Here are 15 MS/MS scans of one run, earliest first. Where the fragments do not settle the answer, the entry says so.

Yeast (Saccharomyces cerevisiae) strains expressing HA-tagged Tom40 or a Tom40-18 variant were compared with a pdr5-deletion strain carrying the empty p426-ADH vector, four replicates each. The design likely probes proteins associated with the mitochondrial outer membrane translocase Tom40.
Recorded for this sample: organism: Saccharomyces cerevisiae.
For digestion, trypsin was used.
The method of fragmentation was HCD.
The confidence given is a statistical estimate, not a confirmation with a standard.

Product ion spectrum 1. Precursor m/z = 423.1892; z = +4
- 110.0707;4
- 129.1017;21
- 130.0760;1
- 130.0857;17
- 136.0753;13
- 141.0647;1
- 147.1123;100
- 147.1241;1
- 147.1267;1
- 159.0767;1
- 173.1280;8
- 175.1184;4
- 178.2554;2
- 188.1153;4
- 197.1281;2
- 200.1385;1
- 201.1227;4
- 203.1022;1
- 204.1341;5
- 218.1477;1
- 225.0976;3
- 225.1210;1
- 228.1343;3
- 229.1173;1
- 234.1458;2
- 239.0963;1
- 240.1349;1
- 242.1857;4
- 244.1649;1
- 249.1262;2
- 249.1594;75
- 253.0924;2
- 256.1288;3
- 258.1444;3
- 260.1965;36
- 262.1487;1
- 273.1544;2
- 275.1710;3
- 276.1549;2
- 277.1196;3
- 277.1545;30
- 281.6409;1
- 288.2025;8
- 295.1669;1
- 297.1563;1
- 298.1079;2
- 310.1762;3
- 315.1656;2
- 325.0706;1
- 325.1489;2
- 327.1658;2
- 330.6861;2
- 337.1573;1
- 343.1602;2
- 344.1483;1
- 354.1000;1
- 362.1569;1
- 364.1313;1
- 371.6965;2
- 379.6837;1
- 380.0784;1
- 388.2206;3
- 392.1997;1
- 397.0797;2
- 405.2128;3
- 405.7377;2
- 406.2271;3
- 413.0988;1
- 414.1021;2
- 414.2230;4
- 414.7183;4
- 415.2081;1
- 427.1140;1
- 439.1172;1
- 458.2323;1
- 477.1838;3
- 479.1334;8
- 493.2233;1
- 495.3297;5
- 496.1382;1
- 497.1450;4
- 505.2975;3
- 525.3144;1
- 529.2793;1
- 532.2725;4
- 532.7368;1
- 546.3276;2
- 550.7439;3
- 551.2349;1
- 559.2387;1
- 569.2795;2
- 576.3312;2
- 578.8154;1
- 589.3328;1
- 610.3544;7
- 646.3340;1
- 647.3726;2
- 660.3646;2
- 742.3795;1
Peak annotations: 147.1123 is y_1+ +K | 310.1762 is y_2+ +Y | 646.3340 is y_5+ +AQH | 392.1997 is y_6++ +H | 493.2233 is y_8++ +SD | 550.7439 is y_9++ +D | 225.0976 is b_2+ +SH | 362.1569 is b_3+ +H | 477.1838 is b_4+ +D | 239.0963 is b_4++ | 129.1017 is y_1-H2O+ | 130.0857 is y_1-NH3+ | 344.1483 is b_3-H2O+ | 110.0707 is Imm-H | 136.0753 is Imm-Y
First choice: SHHDIDSDHAQHYK
Confidence: near certain
Molecular formula: C71H100N24O25
Precursor mass error: -0.9 ppm
Bonds covered: 9 of 13
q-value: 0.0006

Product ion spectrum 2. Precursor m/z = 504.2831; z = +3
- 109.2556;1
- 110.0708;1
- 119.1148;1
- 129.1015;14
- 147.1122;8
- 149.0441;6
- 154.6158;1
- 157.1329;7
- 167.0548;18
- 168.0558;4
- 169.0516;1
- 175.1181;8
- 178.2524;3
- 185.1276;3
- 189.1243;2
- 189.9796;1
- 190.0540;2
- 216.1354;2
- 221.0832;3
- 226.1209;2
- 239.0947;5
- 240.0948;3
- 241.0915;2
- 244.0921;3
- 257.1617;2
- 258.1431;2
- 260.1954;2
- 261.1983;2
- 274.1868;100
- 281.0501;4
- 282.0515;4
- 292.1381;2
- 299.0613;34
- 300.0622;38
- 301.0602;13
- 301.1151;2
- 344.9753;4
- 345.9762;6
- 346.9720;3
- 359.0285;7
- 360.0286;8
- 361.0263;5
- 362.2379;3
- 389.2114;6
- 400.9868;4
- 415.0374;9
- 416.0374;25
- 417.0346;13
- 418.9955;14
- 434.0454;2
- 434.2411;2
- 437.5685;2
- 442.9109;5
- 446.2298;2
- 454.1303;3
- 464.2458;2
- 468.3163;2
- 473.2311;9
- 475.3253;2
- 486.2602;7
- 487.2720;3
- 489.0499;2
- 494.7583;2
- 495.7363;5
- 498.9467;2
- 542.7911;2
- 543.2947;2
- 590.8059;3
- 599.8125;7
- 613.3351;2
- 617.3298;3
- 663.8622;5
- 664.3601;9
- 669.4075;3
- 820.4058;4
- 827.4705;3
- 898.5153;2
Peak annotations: 147.1122 is y_1+ +K | 362.2379 is y_3+ +SK | 475.3253 is y_4+ +I | 669.4075 is y_6+ +GH | 827.4705 is y_8+ +SA | 898.5153 is y_9+ +A | 542.7911 is y_11++ +DA | 599.8125 is y_12++ +N | 663.8622 is y_13++ +K | 442.9109 is y_13+++ | 185.1276 is b_2+ +AL | 613.3351 is b_6+ | 129.1015 is y_1-H2O+ | 590.8059 is y_12-H2O++ | 157.1329 is a_2+ | 110.0708 is Imm-H | 543.2947 is y_11++ isotope
First choice: ALKNDAASAGHISKK
Confidence: very likely
Molecular formula: C64H111N21O21
Precursor mass error: +0.7 ppm
Bonds covered: 9 of 14
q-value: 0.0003

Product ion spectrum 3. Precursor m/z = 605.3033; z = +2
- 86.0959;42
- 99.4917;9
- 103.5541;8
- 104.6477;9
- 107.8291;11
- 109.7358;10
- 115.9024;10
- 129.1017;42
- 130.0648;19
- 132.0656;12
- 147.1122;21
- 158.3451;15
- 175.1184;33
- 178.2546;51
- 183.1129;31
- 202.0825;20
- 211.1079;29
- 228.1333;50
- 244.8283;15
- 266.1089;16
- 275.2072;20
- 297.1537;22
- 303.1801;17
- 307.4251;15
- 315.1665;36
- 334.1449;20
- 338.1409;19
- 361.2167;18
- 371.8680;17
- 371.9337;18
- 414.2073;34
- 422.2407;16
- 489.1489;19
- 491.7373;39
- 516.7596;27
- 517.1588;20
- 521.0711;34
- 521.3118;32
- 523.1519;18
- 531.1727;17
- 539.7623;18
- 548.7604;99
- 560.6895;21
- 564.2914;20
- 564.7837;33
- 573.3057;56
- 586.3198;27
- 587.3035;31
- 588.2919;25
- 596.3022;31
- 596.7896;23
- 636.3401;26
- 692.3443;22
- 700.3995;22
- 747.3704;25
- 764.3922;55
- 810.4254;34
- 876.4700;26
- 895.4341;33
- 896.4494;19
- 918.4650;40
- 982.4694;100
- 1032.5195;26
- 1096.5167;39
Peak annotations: 147.1122 is y_1+ +K | 275.2072 is y_2+ +K | 422.2407 is y_3+ +M(ox) | 521.3118 is y_4+ +V | 636.3401 is y_5+ +D | 764.3922 is y_6+ +Q | 895.4341 is y_7+ +M | 982.4694 is y_8+ +S | 491.7373 is y_8++ | 1096.5167 is y_9+ +N | 548.7604 is y_9++ | 228.1333 is b_2+ +IN | 315.1665 is b_3+ +S | 129.1017 is y_1-H2O+ | 700.3995 is y_6-CH4SO+ | 747.3704 is y_6-NH3+ | 918.4650 is y_8-CH4SO+ | 516.7596 is y_9-CH4SO++ | 539.7623 is y_9-H2O++ | 211.1079 is b_2-NH3+ | 297.1537 is b_3-H2O+ | 573.3057 is parent-CH4SO++ | 596.3022 is parent-H2O++ | 596.7896 is parent-NH3++ | 202.0825 is internal NS | 86.0959 is Imm-L/I
First choice: INSMQDVM(ox)KK
Confidence: near certain
Molecular formula: C49H88N14O17S2
Precursor mass error: +2.2 ppm
Bonds covered: 9 of 9
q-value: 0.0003

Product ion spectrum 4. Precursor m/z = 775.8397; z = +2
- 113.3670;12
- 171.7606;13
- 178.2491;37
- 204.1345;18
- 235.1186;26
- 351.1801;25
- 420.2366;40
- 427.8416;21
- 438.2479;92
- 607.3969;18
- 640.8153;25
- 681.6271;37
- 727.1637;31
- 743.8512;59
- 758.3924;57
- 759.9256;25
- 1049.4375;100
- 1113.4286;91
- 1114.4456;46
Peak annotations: 204.1345 is y_2+ +GK | 438.2479 is y_4+ +PH | 1113.4286 is b_8+ | 420.2366 is y_4-H2O+ | 1049.4375 is b_8-CH4SO+
First choice: IC[+71.0371]EDM[+15.9949]RYDPHGK
Confidence: toss-up

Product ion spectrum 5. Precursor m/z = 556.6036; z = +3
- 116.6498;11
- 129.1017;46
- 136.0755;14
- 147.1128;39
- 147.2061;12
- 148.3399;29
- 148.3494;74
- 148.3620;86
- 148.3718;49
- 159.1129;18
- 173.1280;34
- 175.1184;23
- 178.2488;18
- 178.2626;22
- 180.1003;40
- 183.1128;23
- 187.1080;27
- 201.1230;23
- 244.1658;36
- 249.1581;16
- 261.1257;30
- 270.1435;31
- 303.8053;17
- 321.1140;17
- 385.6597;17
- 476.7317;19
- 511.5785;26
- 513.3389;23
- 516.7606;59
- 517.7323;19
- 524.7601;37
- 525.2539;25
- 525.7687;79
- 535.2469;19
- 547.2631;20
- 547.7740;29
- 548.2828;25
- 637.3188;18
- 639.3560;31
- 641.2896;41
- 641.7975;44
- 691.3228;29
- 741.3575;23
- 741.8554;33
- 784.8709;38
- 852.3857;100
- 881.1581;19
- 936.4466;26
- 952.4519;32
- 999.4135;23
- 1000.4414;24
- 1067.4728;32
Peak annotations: 147.1128 is y_1+ +K | 952.4519 is y_9+ | 476.7317 is y_9++ | 1067.4728 is y_10+ +D | 641.2896 is y_12++ +DV | 741.3575 is y_14++ +TV | 784.8709 is y_15++ +S | 187.1080 is b_2+ +VS | 129.1017 is y_1-H2O+ | 270.1435 is b_3-H2O+ | 159.1129 is a_2+ | 741.8554 is y_14++ isotope
First choice: VSTVDVDGTTSKDSEK
Confidence: very likely
Molecular formula: C67H114N18O31
Precursor mass error: -0.5 ppm
Bonds covered: 6 of 15
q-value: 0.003

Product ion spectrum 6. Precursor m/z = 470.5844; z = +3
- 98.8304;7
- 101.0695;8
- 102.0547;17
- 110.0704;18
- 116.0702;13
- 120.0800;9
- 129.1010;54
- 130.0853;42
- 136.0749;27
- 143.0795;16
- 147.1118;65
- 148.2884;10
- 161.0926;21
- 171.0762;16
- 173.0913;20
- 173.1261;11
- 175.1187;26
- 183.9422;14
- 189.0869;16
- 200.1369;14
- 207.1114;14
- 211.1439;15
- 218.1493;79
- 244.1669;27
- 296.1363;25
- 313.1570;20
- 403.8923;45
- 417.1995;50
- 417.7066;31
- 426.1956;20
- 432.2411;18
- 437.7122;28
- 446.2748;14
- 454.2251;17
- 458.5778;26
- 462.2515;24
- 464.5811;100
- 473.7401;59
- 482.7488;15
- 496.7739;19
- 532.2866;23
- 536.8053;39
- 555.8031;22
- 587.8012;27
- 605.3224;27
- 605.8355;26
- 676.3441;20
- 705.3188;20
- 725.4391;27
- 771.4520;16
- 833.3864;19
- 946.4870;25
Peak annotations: 147.1118 is y_1+ +K | 218.1493 is y_2+ +A | 536.8053 is y_9++ | 605.3224 is y_10++ +H | 403.8923 is y_10+++ | 426.1956 is b_7++ | 482.7488 is b_8++ +L | 532.2866 is b_9++ +V | 129.1010 is y_1-H2O+ | 130.0853 is y_1-NH3+ | 200.1369 is y_2-H2O+ | 296.1363 is b_5-H2O++ | 705.3188 is b_6-NH3+ | 833.3864 is b_7-H2O+ | 417.1995 is b_7-H2O++ | 946.4870 is b_8-H2O+ | 473.7401 is b_8-H2O++ | 587.8012 is b_10-H2O++ | 102.0547 is a_1+ | 173.0913 is a_2+ | 464.5811 is parent-H2O+++ | 110.0704 is Imm-H
First choice: EAHDRIELVEAK
Confidence: near certain
Molecular formula: C60H100N18O21
Precursor mass error: +0.2 ppm
Bonds covered: 7 of 11
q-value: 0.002

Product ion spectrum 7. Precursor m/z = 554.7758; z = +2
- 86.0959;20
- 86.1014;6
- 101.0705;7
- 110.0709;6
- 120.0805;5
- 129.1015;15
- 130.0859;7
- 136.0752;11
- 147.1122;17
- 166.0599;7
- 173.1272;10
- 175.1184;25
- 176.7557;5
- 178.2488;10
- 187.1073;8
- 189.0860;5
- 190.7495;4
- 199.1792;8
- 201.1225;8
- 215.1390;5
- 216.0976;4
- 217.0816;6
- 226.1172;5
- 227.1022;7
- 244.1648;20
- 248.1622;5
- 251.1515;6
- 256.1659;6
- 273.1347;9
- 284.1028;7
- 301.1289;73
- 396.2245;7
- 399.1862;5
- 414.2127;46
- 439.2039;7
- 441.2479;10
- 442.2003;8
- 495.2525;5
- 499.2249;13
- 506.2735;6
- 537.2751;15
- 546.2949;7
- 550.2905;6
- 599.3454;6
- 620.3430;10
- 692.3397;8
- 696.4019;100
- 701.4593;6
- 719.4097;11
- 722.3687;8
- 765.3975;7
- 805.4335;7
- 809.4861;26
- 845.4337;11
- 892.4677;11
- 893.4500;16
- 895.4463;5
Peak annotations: 147.1122 is y_1+ +K | 244.1648 is y_2+ +P | 620.3430 is y_6+ | 719.4097 is y_7+ +V | 893.4500 is y_8+ +C[+71.0371] | 216.0976 is b_2+ +NT | 129.1015 is y_1-H2O+ | 130.0859 is y_1-NH3+ | 136.0752 is Imm-Y
First choice: NTC[+71.0371]VYGGVPK
Confidence: very likely
Likely co-fragmented peptide: YHIPPNLQK (2+), giving 301.1289 is b_2+ | 414.2127 is b_3+ | 599.3454 is y_5+ | 696.4019 is y_6+ | 809.4861 is y_7+

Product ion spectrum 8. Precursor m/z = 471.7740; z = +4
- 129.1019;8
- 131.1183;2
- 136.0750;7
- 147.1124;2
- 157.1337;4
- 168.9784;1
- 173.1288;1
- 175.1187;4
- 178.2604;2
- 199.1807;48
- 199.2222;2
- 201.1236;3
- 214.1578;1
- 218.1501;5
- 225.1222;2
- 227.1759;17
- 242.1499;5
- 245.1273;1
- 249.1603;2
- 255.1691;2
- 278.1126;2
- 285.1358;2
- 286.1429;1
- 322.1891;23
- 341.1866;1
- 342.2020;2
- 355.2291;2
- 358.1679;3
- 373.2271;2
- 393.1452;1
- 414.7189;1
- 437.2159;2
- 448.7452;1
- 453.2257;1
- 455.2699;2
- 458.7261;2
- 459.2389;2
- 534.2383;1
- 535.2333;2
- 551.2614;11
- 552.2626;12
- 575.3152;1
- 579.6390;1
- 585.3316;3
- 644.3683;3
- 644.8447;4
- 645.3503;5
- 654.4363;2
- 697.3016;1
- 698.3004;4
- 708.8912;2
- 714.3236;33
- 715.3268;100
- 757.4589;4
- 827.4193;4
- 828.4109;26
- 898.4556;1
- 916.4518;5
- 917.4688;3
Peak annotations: 147.1124 is y_1+ +K | 218.1501 is y_2+ +A | 916.4518 is y_8+ | 458.7261 is y_8++ | 644.8447 is y_11++ +PFK | 708.8912 is y_12++ +K | 242.1499 is b_2+ +LQ | 355.2291 is b_3+ +L | 129.1019 is y_1-H2O+ | 201.1236 is y_2-NH3+ | 898.4556 is y_8-H2O+ | 225.1222 is b_2-NH3+ | 214.1578 is a_2+ | 645.3503 is y_11++ isotope
First choice: LQLLKPFKPWDGKDAK
Confidence: very likely
Molecular formula: C90H142N22O22
Precursor mass error: -0.0 ppm
Bonds covered: 7 of 15
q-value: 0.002

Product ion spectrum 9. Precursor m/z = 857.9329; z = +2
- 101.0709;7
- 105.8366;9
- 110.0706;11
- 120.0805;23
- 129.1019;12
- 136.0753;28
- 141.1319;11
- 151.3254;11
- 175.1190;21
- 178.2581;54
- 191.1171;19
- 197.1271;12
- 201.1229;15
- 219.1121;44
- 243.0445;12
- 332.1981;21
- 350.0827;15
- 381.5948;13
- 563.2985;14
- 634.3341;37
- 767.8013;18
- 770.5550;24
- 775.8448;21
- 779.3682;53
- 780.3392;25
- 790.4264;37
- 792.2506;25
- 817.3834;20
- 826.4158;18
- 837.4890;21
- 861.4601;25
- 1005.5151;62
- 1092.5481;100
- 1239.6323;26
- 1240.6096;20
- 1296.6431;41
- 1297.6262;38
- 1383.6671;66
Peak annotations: 175.1190 is y_1+ +R | 563.2985 is y_4+ +C[+71.0371]IT | 634.3341 is y_5+ +A | 790.4264 is y_7+ +GV | 861.4601 is y_8+ +A | 1005.5151 is y_10+ +GS | 1092.5481 is y_11+ +S | 1239.6323 is y_12+ +F | 1296.6431 is y_13+ +G | 1383.6671 is y_14+ +S | 219.1121 is b_2+ +AF | 332.1981 is b_3+ +I | 191.1171 is a_2+ | 201.1229 is internal IS | 120.0805 is Imm-F
First choice: AFISGFSGSAGVAC[+71.0371]ITR
Confidence: very likely

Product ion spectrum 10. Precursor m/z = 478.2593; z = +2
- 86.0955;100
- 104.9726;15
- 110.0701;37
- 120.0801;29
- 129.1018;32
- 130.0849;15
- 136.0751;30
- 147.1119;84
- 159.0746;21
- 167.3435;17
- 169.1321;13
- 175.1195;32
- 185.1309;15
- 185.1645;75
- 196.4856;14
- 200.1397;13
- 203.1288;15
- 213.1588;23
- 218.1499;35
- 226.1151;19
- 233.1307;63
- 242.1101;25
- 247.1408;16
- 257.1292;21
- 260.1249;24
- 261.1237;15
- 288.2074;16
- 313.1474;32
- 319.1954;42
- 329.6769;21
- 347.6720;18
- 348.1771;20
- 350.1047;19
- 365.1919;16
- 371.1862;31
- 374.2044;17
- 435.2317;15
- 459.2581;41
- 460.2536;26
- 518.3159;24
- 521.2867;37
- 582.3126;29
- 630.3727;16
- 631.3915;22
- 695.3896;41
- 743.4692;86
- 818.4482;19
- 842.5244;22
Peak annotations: 175.1195 is y_1+ +R | 288.2074 is y_2+ +I | 435.2317 is y_3+ +M(ox) | 582.3126 is y_4+ +F | 695.3896 is y_5+ +L | 261.1237 is b_2+ +M(ox)L | 374.2044 is b_3+ +L | 521.2867 is b_4+ +F | 631.3915 is y_5-CH4SO+ | 233.1307 is a_2+ | 86.0955 is Imm-L/I | 120.0801 is Imm-F
First choice: M(ox)LLFM(ox)IR
Confidence: near certain
Molecular formula: C43H74N10O10S2
Precursor mass error: +1.0 ppm
Bonds covered: 5 of 6
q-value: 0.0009

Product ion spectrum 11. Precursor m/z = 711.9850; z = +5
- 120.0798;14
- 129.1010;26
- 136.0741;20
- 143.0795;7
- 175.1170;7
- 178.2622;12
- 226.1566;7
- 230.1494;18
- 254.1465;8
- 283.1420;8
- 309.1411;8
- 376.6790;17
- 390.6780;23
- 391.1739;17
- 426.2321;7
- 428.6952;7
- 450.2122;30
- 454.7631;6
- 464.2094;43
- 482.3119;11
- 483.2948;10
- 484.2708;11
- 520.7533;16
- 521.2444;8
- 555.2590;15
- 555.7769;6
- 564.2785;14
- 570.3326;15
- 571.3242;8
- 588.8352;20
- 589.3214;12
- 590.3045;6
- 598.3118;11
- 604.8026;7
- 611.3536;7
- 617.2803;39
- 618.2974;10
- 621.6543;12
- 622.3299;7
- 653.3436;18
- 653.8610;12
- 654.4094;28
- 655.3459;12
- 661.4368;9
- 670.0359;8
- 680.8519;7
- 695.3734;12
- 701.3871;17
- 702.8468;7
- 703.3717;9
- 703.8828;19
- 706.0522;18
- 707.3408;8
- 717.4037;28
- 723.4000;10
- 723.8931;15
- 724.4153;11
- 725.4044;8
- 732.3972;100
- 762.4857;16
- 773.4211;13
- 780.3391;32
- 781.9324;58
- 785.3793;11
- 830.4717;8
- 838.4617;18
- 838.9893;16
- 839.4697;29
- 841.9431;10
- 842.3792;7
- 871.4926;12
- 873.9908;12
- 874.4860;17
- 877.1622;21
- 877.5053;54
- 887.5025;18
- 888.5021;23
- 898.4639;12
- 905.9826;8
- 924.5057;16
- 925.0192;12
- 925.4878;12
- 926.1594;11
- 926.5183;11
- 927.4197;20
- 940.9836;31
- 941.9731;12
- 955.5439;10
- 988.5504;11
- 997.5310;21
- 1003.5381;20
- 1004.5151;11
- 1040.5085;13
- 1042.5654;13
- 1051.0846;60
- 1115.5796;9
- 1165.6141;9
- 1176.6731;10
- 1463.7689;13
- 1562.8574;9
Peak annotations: 175.1170 is y_1+ +R | 661.4368 is y_5+ | 762.4857 is y_6+ +T | 877.5053 is y_7+ +D | 1176.6731 is y_10+ +GNK | 588.8352 is y_10++ | 703.8828 is y_12++ +TE | 1463.7689 is y_13+ +G | 732.3972 is y_13++ | 1562.8574 is y_14+ +V | 781.9324 is y_14++ | 838.4617 is y_15++ +I | 873.9908 is y_16++ +A | 924.5057 is y_17++ +T | 1051.0846 is y_20++ +PGV | 839.4697 is y_24+++ | 877.1622 is y_25+++ +L | 143.0795 is b_2+ +AA | 617.2803 is b_6+ | 309.1411 is b_6++ | 780.3391 is b_7+ +Y | 390.6780 is b_7++ | 927.4197 is b_8+ +F | 464.2094 is b_8++ | 1040.5085 is b_9+ +L | 520.7533 is b_9++ | 940.9836 is b_18++ | 997.5310 is b_19++ +I | 695.3734 is y_12-NH3++ | 723.4000 is y_13-H2O++ | 723.8931 is y_13-NH3++ | 773.4211 is y_14-NH3++ | 1042.5654 is y_20-NH3++ | 555.2590 is b_10-H2O++ | 604.8026 is b_11-H2O++ | 226.1566 is internal KP | 230.1494 is internal TK | 426.2321 is internal PGVTA | 120.0798 is Imm-F | 136.0741 is Imm-Y | 874.4860 is y_16++ isotope
First choice: AAAHEHYFLSVTKPGVTAIVGTEGNKDTFLILR
Confidence: near certain
Molecular formula: C162H255N43O47
Precursor mass error: +0.0 ppm
Bonds covered: 17 of 32
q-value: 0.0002

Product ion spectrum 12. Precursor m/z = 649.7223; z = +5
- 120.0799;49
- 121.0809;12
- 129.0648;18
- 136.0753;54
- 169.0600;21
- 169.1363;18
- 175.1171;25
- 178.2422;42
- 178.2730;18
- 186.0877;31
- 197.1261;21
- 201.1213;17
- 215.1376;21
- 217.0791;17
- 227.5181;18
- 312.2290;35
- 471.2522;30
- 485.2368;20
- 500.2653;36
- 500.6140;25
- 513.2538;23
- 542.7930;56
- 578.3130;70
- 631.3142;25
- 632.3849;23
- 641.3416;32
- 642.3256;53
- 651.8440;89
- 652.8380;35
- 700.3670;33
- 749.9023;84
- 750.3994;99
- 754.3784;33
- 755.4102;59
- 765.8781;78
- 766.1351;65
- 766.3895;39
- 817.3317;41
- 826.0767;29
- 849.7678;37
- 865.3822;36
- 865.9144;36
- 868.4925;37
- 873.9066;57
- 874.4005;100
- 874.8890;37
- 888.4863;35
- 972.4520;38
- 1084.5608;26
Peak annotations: 175.1171 is y_1+ +R | 642.3256 is y_5+ | 755.4102 is y_6+ +L | 868.4925 is y_7+ +I | 1084.5608 is y_9+ +SE | 542.7930 is y_9++ | 578.3130 is y_10++ +A | 651.8440 is y_11++ +F | 749.9023 is y_13++ +PV | 500.2653 is y_13+++ | 826.0767 is y_22+++ | 849.7678 is y_23+++ +A | 186.0877 is b_2+ +GQ | 873.9066 is b_16++ | 169.0600 is b_2-NH3+ | 865.3822 is b_16-NH3++ | 129.0648 is internal AG | 197.1261 is internal PV | 201.1213 is internal LS | 217.0791 is internal ES | 120.0799 is Imm-F | 136.0753 is Imm-Y | 750.3994 is y_13++ isotope | 874.4005 is b_16++ isotope
First choice: GQDFHIAGESYAGHYIPVFASEILSHKDR
Confidence: very likely
Molecular formula: C147H214N40O44
Precursor mass error: +0.4 ppm
Bonds covered: 11 of 28
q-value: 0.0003

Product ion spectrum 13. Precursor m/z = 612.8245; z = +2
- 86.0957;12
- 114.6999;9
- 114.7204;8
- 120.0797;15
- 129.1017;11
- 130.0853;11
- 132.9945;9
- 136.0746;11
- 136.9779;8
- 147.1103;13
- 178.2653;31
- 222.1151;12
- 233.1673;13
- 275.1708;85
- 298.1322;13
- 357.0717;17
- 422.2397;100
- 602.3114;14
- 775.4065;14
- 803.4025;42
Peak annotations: 147.1103 is y_1+ +K | 275.1708 is y_2+ +Q | 422.2397 is y_3+ +F | 803.4025 is b_7+ | 129.1017 is y_1-H2O+ | 130.0853 is y_1-NH3+ | 120.0797 is Imm-F
First choice: NKDVM(ox)KAFQK
Confidence: very likely
Molecular formula: C53H89N15O16S
Precursor mass error: +1.0 ppm
Bonds covered: 3 of 9
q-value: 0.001

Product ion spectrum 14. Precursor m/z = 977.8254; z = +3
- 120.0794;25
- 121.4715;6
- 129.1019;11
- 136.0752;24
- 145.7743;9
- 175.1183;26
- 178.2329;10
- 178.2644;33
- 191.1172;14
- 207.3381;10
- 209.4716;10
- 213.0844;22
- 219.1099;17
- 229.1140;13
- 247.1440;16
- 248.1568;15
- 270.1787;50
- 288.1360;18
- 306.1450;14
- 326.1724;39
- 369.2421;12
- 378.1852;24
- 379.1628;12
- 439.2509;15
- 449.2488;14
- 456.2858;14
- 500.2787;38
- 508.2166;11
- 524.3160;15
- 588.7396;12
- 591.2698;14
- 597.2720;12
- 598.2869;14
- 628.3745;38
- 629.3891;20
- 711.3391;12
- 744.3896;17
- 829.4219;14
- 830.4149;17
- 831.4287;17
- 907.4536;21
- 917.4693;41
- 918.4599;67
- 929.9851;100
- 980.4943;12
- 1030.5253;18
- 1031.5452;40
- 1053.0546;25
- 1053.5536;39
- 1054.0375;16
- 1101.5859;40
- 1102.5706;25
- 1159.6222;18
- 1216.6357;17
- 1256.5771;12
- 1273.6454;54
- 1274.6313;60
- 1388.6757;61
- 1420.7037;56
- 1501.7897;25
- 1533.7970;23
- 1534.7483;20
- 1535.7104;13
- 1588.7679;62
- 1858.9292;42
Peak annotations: 175.1183 is y_1+ +R | 500.2787 is y_4+ +PID | 628.3745 is y_5+ +K | 917.4693 is y_8+ +SSD | 1101.5859 is y_10+ +AI | 1216.6357 is y_11+ +D | 1273.6454 is y_12+ +G | 1420.7037 is y_13+ +F | 1533.7970 is y_14+ +L | 1858.9292 is y_17+ +PDI | 929.9851 is y_17++ | 1053.0546 is y_19++ +FV | 1102.5706 is y_20++ +V | 219.1099 is b_2+ +FA | 306.1450 is b_3+ +S | 597.2720 is b_6+ +AGY | 288.1360 is b_3-H2O+ | 191.1172 is a_2+ | 326.1724 is internal PDI | 378.1852 is internal MVF | 379.1628 is internal SAGY | 120.0794 is Imm-F | 136.0752 is Imm-Y | 1053.5536 is y_19++ isotope
First choice: FASAGYMVFVPDILFGDAISSDKPIDR
Confidence: near certain
Molecular formula: C135H203N31O40S
Precursor mass error: +0.7 ppm
Bonds covered: 15 of 26
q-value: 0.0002

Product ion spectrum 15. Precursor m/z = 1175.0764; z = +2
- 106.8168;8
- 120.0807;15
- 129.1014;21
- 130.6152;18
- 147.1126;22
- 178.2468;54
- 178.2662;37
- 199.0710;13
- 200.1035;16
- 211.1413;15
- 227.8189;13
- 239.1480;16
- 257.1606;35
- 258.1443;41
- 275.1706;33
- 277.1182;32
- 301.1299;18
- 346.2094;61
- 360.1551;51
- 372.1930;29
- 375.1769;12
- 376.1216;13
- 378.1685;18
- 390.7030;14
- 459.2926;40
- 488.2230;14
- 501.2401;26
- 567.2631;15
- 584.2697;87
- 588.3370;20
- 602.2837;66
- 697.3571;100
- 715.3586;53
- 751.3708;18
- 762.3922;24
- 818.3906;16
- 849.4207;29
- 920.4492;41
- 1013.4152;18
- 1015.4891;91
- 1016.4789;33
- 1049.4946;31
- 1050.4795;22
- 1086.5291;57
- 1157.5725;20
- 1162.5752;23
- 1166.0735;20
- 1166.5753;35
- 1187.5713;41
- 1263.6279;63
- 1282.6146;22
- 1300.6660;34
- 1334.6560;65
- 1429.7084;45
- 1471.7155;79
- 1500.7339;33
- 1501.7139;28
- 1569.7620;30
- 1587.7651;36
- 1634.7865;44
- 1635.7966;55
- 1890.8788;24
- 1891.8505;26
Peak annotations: 147.1126 is y_1+ +K | 275.1706 is y_2+ +Q | 346.2094 is y_3+ +A | 459.2926 is y_4+ +L | 588.3370 is y_5+ +E | 762.3922 is y_6+ +C[+71.0371] | 849.4207 is y_7+ +S | 920.4492 is y_8+ +A | 1049.4946 is y_9+ +E | 1162.5752 is y_10+ +L | 1263.6279 is y_11+ +T | 1334.6560 is y_12+ +A | 1471.7155 is y_13+ +H | 1634.7865 is y_14+ +Y | 372.1930 is b_3+ +[-17.0265]-QIF | 501.2401 is b_4+ +E | 602.2837 is b_5+ +T | 715.3586 is b_6+ +I | 1015.4891 is b_8+ +YH | 1086.5291 is b_9+ +A | 1187.5713 is b_10+ +T | 1300.6660 is b_11+ +L | 1429.7084 is b_12+ +E | 1500.7339 is b_13+ +A | 1587.7651 is b_14+ +S | 1890.8788 is b_16+ +C[+71.0371]E | 129.1014 is y_1-H2O+ | 257.1606 is y_2-H2O+ | 258.1443 is y_2-NH3+ | 584.2697 is b_5-H2O+ | 697.3571 is b_6-H2O+ | 1569.7620 is b_14-H2O+ | 1166.0735 is parent-H2O++ | 1166.5753 is parent-NH3++ | 200.1035 is internal AQ | 277.1182 is internal FE | 301.1299 is internal YH | 360.1551 is internal FET-H2O | 378.1685 is internal FET | 120.0807 is Imm-F | 1635.7966 is y_14+ isotope
First choice: [-17.0265]-QIFETIYHATLEASC[+71.0371]ELAQK
Confidence: very likely